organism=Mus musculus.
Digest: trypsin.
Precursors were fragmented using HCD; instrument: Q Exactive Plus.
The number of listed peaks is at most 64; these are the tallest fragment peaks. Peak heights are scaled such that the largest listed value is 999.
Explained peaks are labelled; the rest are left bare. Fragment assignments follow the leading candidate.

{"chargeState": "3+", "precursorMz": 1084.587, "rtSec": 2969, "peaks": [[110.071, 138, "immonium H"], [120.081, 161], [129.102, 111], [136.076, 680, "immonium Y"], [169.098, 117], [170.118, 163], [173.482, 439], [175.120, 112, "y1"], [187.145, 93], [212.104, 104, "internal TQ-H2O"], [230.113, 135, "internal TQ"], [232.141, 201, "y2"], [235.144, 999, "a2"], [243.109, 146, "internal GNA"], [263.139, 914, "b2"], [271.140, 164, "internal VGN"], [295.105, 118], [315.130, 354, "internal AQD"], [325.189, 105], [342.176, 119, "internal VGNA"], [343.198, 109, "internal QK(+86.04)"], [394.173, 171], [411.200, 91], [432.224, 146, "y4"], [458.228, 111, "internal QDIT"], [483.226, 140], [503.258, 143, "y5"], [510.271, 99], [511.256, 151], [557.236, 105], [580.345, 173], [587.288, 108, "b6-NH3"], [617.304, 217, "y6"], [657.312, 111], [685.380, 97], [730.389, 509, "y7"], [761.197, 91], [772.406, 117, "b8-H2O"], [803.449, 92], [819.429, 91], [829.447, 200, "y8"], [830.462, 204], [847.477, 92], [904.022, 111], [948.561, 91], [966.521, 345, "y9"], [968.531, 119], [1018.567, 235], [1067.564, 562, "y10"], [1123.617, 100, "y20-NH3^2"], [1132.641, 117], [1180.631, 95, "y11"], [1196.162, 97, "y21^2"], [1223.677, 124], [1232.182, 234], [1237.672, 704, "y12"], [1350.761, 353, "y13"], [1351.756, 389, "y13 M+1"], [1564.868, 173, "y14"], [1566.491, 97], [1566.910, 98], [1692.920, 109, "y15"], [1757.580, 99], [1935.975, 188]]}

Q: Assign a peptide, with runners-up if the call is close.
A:
1) VYVGNASVAQDITQLQK(+86.04)LGITHVLNAAEGR, probability 0.90

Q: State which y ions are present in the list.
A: y1, y2, y4, y5, y6, y7, y8, y9, y10, y11, y12, y13, y14, y15 and y21.

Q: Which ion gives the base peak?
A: mz=235.144; ion=a2; description=the first 2 residues (VY), charge 1+, minus CO